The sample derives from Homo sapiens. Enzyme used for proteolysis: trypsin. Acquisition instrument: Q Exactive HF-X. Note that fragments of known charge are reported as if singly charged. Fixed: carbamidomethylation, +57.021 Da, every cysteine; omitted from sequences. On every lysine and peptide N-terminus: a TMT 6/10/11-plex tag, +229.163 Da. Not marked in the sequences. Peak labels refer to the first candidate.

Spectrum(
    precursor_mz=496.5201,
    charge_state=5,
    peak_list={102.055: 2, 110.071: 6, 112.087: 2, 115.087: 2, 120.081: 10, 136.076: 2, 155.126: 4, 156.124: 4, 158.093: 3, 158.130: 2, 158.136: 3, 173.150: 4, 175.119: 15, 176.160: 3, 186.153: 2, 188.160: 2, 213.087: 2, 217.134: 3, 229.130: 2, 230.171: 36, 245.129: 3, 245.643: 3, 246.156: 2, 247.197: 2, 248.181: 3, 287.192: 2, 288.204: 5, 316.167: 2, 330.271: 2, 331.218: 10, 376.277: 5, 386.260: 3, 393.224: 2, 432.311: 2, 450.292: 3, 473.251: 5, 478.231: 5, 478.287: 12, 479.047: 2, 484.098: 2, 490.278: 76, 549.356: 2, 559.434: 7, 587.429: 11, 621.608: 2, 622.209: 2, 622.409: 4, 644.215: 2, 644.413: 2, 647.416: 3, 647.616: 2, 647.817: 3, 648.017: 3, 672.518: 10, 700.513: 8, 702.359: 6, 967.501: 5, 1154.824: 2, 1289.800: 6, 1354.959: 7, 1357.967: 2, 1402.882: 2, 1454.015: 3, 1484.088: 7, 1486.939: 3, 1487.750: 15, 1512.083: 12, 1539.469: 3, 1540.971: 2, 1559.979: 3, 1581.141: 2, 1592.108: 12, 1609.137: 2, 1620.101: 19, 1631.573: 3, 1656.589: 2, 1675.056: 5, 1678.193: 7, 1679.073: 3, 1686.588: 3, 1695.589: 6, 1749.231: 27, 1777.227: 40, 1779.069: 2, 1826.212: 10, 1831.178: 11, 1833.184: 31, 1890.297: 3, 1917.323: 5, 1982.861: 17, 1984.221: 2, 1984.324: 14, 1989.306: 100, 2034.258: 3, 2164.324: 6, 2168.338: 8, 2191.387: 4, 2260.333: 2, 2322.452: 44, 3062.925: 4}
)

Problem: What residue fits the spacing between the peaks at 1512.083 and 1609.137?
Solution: The gap is 97.054, which matches proline (P), residue mass 97.053.

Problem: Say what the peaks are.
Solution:
| m/z | ion |
|---|---|
| 175.119 | y(1) |
| 246.156 | y(2) |
| 393.224 | y(3) |
| 490.278 | y(4) |
| 245.643 | y(4)++ |
| 702.359 | y(6) |
| 967.501 | y(9) |
| 1779.069 | y(12) |
| 587.429 | b(1) |
| 700.513 | b(2) |
| 1154.824 | b(4) |
| 1512.083 | b(5) |
| 1609.137 | b(6) |
| 1777.227 | b(8) |
| 1989.306 | b(10) |
| 158.093 | y(1)-NH3 |
| 229.130 | y(2)-NH3 |
| 473.251 | y(4)-NH3 |
| 1592.108 | b(6)-NH3 |
| 559.434 | a(1) |
| 672.518 | a(2) |
| 1484.088 | a(5) |
| 1581.141 | a(6) |
| 1749.231 | a(8) |
| 213.087 | internal PD |
| 217.134 | internal PF-CO |
| 245.129 | internal PF |
| 316.167 | internal PFA |
| 478.231 | internal PPAPD |
| 112.087 | immonium R-NH3 |
| 120.081 | immonium F |
| 230.171 | cleaved tag |

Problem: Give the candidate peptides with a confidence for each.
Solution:
1. KIPKKPPAPDPFAR [confident, 99%]

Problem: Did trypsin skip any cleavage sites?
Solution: The count is 2, after K1 and K4.

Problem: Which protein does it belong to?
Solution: Rho-associated protein kinase 2 (ROCK2, O75116), residues 1347 to 1360.

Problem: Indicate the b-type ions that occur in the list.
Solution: b1, b2, b4, b5, b6, b8 and b10.